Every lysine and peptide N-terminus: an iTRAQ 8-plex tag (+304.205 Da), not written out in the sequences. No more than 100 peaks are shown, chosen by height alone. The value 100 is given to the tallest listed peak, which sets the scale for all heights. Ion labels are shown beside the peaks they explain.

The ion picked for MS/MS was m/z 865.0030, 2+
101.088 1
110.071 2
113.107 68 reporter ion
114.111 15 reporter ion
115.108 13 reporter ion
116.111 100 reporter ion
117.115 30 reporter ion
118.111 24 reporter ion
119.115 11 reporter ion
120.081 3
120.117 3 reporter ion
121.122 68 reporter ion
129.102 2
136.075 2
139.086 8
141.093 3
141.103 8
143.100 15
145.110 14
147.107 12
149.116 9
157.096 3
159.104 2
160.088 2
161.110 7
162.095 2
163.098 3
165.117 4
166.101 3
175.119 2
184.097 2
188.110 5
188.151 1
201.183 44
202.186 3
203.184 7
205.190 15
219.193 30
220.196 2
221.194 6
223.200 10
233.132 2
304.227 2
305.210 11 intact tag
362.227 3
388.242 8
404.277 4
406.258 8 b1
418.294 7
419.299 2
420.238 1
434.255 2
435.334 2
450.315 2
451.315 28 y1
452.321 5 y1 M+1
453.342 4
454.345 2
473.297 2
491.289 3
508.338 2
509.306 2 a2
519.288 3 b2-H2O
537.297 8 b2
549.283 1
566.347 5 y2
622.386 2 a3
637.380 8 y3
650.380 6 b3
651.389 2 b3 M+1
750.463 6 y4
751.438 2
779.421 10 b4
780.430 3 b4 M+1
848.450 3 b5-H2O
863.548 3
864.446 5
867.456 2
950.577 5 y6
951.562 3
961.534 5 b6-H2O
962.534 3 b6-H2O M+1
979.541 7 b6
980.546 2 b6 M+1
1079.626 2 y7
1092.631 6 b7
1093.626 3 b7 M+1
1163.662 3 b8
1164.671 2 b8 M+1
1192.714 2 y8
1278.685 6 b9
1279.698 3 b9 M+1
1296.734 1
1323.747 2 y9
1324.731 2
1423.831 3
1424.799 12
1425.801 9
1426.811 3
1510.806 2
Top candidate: TMLESLIADK
Confidence in the match: 0.99
Mods: only the fixed ones; Molecular formula: C62[13C]14H133N17[15N]2O23S; Error: -2.2 ppm; Intensity explained: 60%; Bond coverage: 8 of 9; Stretches of unproven order: S5-L6

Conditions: The sample derives from Acanthochromis polyacanthus. The study examines how elevated CO2 (short-term, long-term developmental and inter-generational exposure) affects the brain proteome of 5-week-old juvenile spiny damselfish whose parents were either behaviourally sensitive or tolerant to elevated CO2. Pools of three brains per treatment and parental phenotype were labelled with iTRAQ 8-plex, giving two experiments (two family lines) each mixing four CO2 treatments for two parental phenotypes. Conditions of this sample: material: whole brain; time: juvenile, 5 weeks old; extract: protein, tryptic peptides, SCX fractionated; mixed channels: control and elevated CO2 (short-term, long-term, inter-generational) for sensitive and tolerant parental phenotypes. The proteins were cleaved with trypsin. The peptides were measured on Q Exactive HF.